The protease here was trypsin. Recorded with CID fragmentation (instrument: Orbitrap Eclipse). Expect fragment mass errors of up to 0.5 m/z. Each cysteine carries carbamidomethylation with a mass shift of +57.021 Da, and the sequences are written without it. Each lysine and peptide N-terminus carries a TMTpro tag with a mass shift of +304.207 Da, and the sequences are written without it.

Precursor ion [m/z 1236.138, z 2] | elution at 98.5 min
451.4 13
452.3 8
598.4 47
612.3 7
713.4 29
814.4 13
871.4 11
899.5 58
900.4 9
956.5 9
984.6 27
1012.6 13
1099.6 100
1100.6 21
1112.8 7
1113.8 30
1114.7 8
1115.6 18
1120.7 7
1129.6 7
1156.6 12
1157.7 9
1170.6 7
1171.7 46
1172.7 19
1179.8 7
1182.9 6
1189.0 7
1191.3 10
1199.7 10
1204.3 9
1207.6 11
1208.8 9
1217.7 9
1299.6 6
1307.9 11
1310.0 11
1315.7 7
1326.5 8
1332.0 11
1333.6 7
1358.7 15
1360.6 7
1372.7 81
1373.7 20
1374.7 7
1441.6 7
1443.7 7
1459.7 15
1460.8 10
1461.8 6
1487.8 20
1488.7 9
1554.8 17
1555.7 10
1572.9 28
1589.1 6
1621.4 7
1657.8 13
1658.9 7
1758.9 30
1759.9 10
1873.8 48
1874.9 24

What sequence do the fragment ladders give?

The 2+ precursor at m/z 1236.138 corresponds to a neutral mass of 2470.261 Da.

y-ion ladder, read starting at the C-terminus, from H2O plus a proton (19.018):
y1 451.4: +432.4 = K(+304.21)
y2 598.4: +147.0 = F
y4 899.5: +301.1 = a gap consistent with D + W
y5 1012.6: +113.1 = L/I
y6 1113.8: +101.2 = T
y8 1315.7: +201.9 = a gap consistent with A + M, or D + S, or T + T
y9 1372.7: +57.0 = G
y10 1487.8: +115.1 = D
y12 1657.8: +170.0 = a gap consistent with A + V, or G + L/I
y13 1758.9: +101.1 = T
Delta mass, final y ion to intact peptide (MH+): 712.4 = an unassigned stretch

b series (read from the N-terminus; start 1.007, a proton):
b2 612.3: +611.3 = a gap consistent with C(+57.02) + F, or C(+57.02) + M(+15.99), after taking off the terminal +304.21
b4 814.4: +202.1 = a gap consistent with A + M, or D + S, or T + T
b5 871.4: +57.0 = G
b6 984.6: +113.2 = L/I
b7 1099.6: +115.0 = D
b8 1156.6: +57.0 = G
b10 1358.7: +202.1 = a gap consistent with A + M, or D + S, or T + T
b11 1459.7: +101.0 = T
b12 1572.9: +113.2 = L/I
b14 1873.8: +300.9 = a gap consistent with D + W
MH+ minus water minus the last b ion: 579.5 = a gap consistent with F + K(+304.21), or K(+304.21) + M(+15.99)

The complement of y 1758.9 lies 101.1 from b 612.3: T

Putting the steps together: (611.3 Da)TTGLDG(202.1 Da)TL(300.9 Da)FK. This is not a full sequence. Leu and Ile weigh the same, so both are written L.

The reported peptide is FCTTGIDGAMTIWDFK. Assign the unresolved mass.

- (tmtpro)-FC(cam): calculated 611.306, observed 611.3
- AM: calculated 202.078, observed 202.1
- WD: calculated 301.106, observed 300.9
Calculated mass 2470.252 Da; observed 2470.261 Da.

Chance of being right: 99%
Annotation: 451.4 -> y1; 598.4 -> y2; 899.5 -> y4; 1012.6 -> y5; 1113.8 -> y6; 1315.7 -> y8; 1372.7 -> y9; 1487.8 -> y10; 1657.8 -> y12; 1758.9 -> y13; 612.3 -> b2; 814.4 -> b4; 871.4 -> b5; 984.6 -> b6; 1099.6 -> b7; 1156.6 -> b8; 1358.7 -> b10; 1459.7 -> b11; 1572.9 -> b12; 1873.8 -> b14; 1554.8 -> b12-H2O; 956.5 -> a6; 1199.7 -> a9; 713.4 -> y3 or b3; 900.4 -> y4+i; 1100.6 -> b7+i; 1114.7 -> y6+i; 1157.7 -> b8+i; 1373.7 -> y9+i; 1460.8 -> b11+i; 1488.7 -> y10+i; 1555.7 -> b12-H2O+i; 1658.9 -> y12+i; 1759.9 -> y13+i; 1874.9 -> b14+i